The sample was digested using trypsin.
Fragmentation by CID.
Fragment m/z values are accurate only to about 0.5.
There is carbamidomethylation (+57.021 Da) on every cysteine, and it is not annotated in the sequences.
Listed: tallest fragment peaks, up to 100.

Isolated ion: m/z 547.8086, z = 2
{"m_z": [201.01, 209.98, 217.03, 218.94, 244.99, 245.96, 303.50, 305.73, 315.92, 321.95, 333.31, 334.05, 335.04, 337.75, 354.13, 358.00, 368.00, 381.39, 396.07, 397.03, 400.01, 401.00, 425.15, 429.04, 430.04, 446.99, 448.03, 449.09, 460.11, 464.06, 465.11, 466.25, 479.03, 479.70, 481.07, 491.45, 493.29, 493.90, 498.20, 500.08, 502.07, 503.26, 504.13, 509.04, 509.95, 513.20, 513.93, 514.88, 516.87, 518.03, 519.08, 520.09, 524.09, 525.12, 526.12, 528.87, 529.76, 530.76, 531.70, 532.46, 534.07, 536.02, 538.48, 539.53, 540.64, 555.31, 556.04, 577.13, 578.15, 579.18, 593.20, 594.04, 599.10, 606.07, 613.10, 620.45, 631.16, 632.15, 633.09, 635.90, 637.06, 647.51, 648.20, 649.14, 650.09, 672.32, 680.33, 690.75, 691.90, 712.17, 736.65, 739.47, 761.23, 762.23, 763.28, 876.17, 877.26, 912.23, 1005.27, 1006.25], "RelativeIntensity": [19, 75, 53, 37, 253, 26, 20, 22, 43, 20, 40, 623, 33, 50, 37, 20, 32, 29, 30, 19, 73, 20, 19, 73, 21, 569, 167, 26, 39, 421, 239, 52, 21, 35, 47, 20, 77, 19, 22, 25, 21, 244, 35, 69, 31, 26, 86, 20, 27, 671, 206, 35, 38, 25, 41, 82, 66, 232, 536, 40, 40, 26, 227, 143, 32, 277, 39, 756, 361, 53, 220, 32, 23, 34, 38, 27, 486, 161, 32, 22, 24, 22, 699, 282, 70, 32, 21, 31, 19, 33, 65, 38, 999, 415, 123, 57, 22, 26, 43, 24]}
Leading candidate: PLPGVLALDEA, probability 0.99
PTMs: none
Molecular formula: C50H83N11O16
Theoretical neutral mass: 1093.6019 Da
Explained intensity: 60%
Neutral mass: 1093.603 Da
Annotation: 218.94: y2 | 315.92: y3-H2O | 334.05: y3 | 429.04: y4-H2O | 446.99: y4 | 448.03: y4 isotope | 464.06: b5 | 500.08: y5-H2O | 518.03: y5 | 519.08: y5 isotope | 538.48: prec-H2O++ | 577.13: b6 | 578.15: b6 isotope | 613.10: y6-H2O | 631.16: y6 | 632.15: y6 isotope | 648.20: b7 | 649.14: b7 isotope | 712.17: y7-H2O | 761.23: b8 | 762.23: b8 isotope